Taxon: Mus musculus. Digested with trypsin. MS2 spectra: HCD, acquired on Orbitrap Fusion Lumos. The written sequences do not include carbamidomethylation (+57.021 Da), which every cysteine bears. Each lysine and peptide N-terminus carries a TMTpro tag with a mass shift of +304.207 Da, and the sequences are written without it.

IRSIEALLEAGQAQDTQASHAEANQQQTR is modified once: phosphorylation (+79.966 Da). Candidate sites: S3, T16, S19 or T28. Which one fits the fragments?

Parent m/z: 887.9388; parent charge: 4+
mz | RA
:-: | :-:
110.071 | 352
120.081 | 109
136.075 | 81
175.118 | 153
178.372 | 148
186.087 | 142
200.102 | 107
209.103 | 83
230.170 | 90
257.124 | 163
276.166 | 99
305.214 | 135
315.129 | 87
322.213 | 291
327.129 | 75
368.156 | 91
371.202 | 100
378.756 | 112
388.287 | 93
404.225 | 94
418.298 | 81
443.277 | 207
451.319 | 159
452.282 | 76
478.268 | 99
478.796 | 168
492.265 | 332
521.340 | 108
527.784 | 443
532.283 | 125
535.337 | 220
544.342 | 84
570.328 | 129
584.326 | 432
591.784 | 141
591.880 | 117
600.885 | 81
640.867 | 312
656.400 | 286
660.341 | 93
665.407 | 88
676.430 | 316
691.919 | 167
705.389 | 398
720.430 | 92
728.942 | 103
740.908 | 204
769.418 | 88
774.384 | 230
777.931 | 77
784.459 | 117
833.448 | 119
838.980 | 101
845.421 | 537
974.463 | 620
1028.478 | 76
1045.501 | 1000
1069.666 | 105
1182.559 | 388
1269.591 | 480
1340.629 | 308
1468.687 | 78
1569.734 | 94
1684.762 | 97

A modification at S3 accounts for b_6(2+) at 527.784, b_7(2+) at 584.326 and b_9(2+) at 705.389, whereas one at T16 does not. Looking at b_6(2+) at 527.784, b_7(2+) at 584.326 and y_11 at 1269.591, the match is with S3, not with S19. It is S3, and not T28, that fits y_7 at 845.421, y_8 at 974.463 and y_9 at 1045.501. Site = S3; peptide = IRS(+79.97)IEALLEAGQAQDTQASHAEANQQQTR.

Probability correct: 0.99
Explained peaks: [(110.071, "immonium H"), (175.118, "y_1"), (186.087, "int. GQ"), (200.102, "int. QA"), (209.103, "int. HA"), (257.124, "int. QQ"), (276.166, "y_2"), (305.214, "whole tag"), (315.129, "int. AQD"), (322.213, "b_3-H3PO4(2+)"), (371.202, "b_3(2+)"), (378.756, "b_4-H3PO4(2+)"), (404.225, "y_3"), (418.298, "b_1"), (443.277, "b_5-H3PO4(2+)"), (478.796, "b_6-H3PO4(2+)"), (492.265, "b_5(2+)"), (527.784, "b_6(2+)"), (532.283, "y_4"), (535.337, "b_7-H3PO4(2+)"), (584.326, "b_7(2+)"), (591.784, "y_10(2+)"), (591.880, "b_8-H3PO4(2+)"), (640.867, "b_8(2+)"), (656.400, "b_9-H3PO4(2+)"), (660.341, "y_5"), (691.919, "b_10-H3PO4(2+)"), (705.389, "b_9(2+)"), (720.430, "b_11-H3PO4(2+)"), (740.908, "b_10(2+)"), (769.418, "b_11(2+)"), (774.384, "y_6"), (784.459, "b_12-H3PO4(2+)"), (833.448, "b_12(2+)"), (845.421, "y_7"), (974.463, "y_8"), (1028.478, "y_9-NH3"), (1045.501, "y_9"), (1069.666, "b_7-H3PO4"), (1182.559, "y_10"), (1269.591, "y_11"), (1340.629, "y_12"), (1468.687, "y_13"), (1569.734, "y_14"), (1684.762, "y_15")]